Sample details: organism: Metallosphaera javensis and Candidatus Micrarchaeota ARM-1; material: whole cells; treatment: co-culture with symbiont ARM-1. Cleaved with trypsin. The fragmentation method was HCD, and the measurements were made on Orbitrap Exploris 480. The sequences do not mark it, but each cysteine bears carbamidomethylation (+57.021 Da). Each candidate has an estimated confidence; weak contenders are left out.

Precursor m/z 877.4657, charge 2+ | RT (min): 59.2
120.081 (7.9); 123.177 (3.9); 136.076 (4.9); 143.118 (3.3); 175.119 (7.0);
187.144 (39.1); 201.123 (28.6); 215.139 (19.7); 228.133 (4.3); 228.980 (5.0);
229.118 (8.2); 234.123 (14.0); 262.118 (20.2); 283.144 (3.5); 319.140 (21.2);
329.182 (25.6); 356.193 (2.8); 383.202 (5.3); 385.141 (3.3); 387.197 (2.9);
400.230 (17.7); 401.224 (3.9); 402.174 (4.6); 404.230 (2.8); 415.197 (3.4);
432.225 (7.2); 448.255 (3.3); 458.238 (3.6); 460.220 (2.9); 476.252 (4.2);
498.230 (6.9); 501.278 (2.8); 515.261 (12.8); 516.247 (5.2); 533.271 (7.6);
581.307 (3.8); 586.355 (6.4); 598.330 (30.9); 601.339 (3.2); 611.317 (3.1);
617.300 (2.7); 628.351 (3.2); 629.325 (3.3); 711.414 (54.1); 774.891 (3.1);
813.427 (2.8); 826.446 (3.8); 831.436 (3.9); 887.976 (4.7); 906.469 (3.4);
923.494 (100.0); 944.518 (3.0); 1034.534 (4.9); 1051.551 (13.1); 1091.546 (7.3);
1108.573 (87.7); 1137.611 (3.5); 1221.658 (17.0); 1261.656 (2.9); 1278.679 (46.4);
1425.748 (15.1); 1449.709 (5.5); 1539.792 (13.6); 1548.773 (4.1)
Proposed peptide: TINFGIGQPDLPTPQR
Confidence in the match: 0.99
Alternatives: none
Modifications: none
Bond coverage: 13 of 15
Precursor neutral mass: 1752.917 Da
Fragment assignments:
923.49	y8
1108.57	y10
711.41	y6
1278.68	y12
187.14	a2
598.33	y5
201.12	int. DL-CO
329.18	b3
319.14	int. NFG
262.12	int. NF
215.14	b2
400.23	y3
1221.66	y11
1425.75	y13
234.12	int. NF-CO
1539.79	y14
1051.55	y9
515.26	b5-H2O
229.12	int. DL
120.08	imm. F
533.27	b5
1091.55	y10-NH3
432.23	int. INFG
175.12	y1
383.20	y3-NH3
516.25	b5-NH3
1034.53	y9-NH3
228.13	int. IN
476.25	b4
831.44	b8
581.31	y5-NH3
826.45	y7
458.24	b4-H2O
906.47	y8-NH3
448.26	a4
629.33	b6-NH3
628.35	b6-H2O
1261.66	y12-NH3
356.19	int. GIGQ
813.43	b8-H2O
501.28	y4